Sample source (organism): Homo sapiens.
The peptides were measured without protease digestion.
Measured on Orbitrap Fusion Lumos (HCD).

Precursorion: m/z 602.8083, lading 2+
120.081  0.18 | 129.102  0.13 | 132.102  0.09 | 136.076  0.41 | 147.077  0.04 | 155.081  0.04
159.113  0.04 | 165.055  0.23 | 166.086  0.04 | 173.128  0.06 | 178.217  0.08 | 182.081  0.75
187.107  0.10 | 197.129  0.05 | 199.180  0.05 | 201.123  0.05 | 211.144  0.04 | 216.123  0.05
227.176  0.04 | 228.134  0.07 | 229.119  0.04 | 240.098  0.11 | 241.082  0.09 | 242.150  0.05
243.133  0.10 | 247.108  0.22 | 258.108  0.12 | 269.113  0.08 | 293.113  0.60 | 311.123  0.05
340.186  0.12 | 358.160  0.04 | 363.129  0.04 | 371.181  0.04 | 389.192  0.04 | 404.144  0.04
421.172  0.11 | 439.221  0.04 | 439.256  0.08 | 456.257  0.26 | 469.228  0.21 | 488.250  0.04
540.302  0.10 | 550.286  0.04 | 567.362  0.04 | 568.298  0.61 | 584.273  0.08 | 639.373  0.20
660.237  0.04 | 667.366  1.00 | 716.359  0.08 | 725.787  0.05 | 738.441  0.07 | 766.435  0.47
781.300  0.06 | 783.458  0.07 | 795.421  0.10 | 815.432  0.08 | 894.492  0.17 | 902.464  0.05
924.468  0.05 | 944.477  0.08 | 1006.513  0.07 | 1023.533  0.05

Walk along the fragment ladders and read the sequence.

Precursor at m/z 602.8083 and 2+, hence neutral mass 1203.602 Da.

For the b series, read from the N-terminus and start from a proton (1.007):
b2 197.129: +196.122 = a gap that could be P + V
b4 439.256: +242.127 = a gap that could be E + L/I, or K + N
b5 568.298: +129.042 = E
b6 667.366: +99.068 = V
b7 766.435: +99.069 = V
b8 894.492: +128.057 = Q
b9 1023.533: +129.041 = E
Subtract the last b ion from the whole peptide (MH+, less water): 163.07 = Y

These singly charged ions give only part of the sequence: (196.122 Da)(242.127 Da)EVVQEY.

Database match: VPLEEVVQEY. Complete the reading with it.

196.122 Da is VP, whose residues add up to 196.121.
242.127 Da is LE, whose residues add up to 242.127.
The peptide's calculated mass is 1203.602 Da.

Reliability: high
Fragment matches: 136.076 (immonium Y), 182.081 (y1), 197.129 (b2), 201.123 (internal EV-CO), 211.144 (internal PL), 228.134 (internal VQ), 229.119 (internal EV), 240.098 (internal QE-H2O), 243.133 (internal LE), 258.108 (internal QE), 293.113 (y2-H2O), 311.123 (y2), 340.186 (internal PLE), 358.160 (internal EEV), 421.172 (y3-H2O), 439.256 (b4), 469.228 (internal PLEE), 540.302 (a5), 550.286 (b5-H2O), 568.298 (b5), 639.373 (a6), 667.366 (b6), 738.441 (a7), 766.435 (b7), 894.492 (b8), 1006.513 (b9-NH3), 1023.533 (b9)